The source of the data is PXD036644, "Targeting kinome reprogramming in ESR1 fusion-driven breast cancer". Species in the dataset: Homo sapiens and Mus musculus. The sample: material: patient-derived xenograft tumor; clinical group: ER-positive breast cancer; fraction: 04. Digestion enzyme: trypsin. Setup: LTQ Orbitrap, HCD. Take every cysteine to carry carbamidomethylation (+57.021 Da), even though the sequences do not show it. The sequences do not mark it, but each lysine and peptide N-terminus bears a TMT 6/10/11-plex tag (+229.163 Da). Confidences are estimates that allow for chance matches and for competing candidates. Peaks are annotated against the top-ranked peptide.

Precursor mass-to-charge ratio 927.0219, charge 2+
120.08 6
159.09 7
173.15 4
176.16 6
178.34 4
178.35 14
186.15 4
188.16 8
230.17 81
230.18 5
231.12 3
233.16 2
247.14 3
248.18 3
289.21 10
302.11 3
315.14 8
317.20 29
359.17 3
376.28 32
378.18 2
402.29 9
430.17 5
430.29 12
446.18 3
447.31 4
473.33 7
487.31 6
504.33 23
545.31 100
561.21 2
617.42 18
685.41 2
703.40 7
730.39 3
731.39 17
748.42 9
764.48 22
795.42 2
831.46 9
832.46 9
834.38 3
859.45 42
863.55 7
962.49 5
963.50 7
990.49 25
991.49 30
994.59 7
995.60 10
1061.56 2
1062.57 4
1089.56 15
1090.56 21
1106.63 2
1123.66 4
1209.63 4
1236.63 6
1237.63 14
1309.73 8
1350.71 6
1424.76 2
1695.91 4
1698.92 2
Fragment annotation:
- 376.28: y1 +K
- 504.33: y2 +Q
- 617.42: y3 +L
- 764.48: y4 +F
- 863.55: y5 +V
- 994.59: y6 +M
- 317.20: b1 +S
- 430.29: b2 +L
- 545.31: b3 +D
- 731.39: b4 +W
- 859.45: b5 +Q
- 990.49: b6 +M
- 1089.56: b7 +V
- 1236.63: b8 +F
- 487.31: y2-NH3
- 289.21: a1
- 402.29: a2
- 703.40: a4
- 831.46: a5
- 962.49: a6
- 1061.56: a7
- 231.12: internal MV
- 247.14: internal VF
- 302.11: internal DW
- 315.14: internal WQ
- 359.17: internal QMV
- 378.18: internal MVF
- 430.17: internal DWQ
- 446.18: internal WQM
- 561.21: internal DWQM
- 120.08: imm F
- 159.09: imm W
- 230.17: intact tag
- 832.46: a5 M+1
- 991.49: b6 M+1
Top candidate: SLDWQMVFLQK
Match confidence: high, 99%
Explained intensity: 77% | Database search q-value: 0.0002 | Measured neutral mass: 1852.029 Da